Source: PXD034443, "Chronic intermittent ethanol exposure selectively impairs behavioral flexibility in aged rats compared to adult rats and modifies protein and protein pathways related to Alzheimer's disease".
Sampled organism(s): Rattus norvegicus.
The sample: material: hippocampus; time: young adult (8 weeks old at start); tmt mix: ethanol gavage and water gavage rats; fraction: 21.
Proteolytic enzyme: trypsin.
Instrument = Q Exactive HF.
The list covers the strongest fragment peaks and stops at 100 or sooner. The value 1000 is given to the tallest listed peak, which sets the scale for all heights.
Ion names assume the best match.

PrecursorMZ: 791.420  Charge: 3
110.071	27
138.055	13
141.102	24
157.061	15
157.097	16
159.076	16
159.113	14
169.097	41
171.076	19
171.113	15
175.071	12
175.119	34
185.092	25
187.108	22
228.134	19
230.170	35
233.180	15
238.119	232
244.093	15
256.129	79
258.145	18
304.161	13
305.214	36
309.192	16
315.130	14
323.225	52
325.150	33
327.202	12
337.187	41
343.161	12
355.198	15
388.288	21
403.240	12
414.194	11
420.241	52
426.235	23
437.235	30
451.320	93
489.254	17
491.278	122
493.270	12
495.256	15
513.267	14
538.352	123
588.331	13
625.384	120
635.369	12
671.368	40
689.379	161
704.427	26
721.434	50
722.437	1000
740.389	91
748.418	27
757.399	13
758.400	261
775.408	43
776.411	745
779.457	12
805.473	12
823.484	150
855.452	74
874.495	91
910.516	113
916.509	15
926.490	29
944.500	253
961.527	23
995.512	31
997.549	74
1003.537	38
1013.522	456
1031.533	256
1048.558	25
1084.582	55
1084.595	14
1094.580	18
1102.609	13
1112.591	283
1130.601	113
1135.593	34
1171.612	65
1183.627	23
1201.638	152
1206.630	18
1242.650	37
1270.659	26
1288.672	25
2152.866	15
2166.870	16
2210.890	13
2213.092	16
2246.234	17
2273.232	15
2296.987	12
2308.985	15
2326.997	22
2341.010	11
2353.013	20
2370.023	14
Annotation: 722.437 -> y4+; 776.411 -> b5+; 1013.522 -> b8-H2O+; 1112.591 -> b9-H2O+; 758.400 -> b5-H2O+; 1031.533 -> b8+; 944.500 -> b7+; 238.119 -> internal-SPA-H2O; 689.379 -> b4+; 1201.638 -> b10+; 823.484 -> y5+; 538.352 -> y2+; 491.278 -> b2+; 625.384 -> y3+; 1130.601 -> b9+; 910.516 -> y6+; 451.320 -> y1+; 256.129 -> internal-SPA; 855.452 -> b6-H2O+; 997.549 -> y7+; 1171.612 -> y9+; 1084.582 -> y8+; 420.241 -> b1+; 169.097 -> internal-AP; 671.368 -> y11++; 1003.537 -> a8+; 1242.650 -> y10+; 305.214 -> whole tag; 926.490 -> b7-H2O+; 748.418 -> a5+; 1270.659 -> b11-H2O+; 704.427 -> y4-H2O+; 1288.672 -> b11+; 185.092 -> internal-SP; 141.102 -> internal-AP-CO; 426.235 -> internal-PASVA; 1183.627 -> b10-H2O+; 187.108 -> internal-SV; 258.145 -> internal-ASV; 159.076 -> internal-AS; 157.097 -> internal-SP-CO; 157.061 -> internal-SS-H2O; 355.198 -> internal-PASV; 916.509 -> a7+; 171.113 -> internal-VA; 513.267 -> internal-PASVAS; 159.113 -> internal-SV-CO; 588.331 -> b3+; 1102.609 -> a9+; 175.071 -> internal-SS; 343.161 -> internal-SPAS; 403.240 -> y5-H2O++; 805.473 -> y5-H2O+
Suggested sequence: [TMTpro]-DAPTSPASVASSSSTPSSK[TMTpro]
Probability correct: 99%
Theoretical neutral mass: 2371.2364 Da
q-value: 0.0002
Species: Rattus norvegicus
Observed mass: 2371.238 Da
Order taken from the database: P6-A7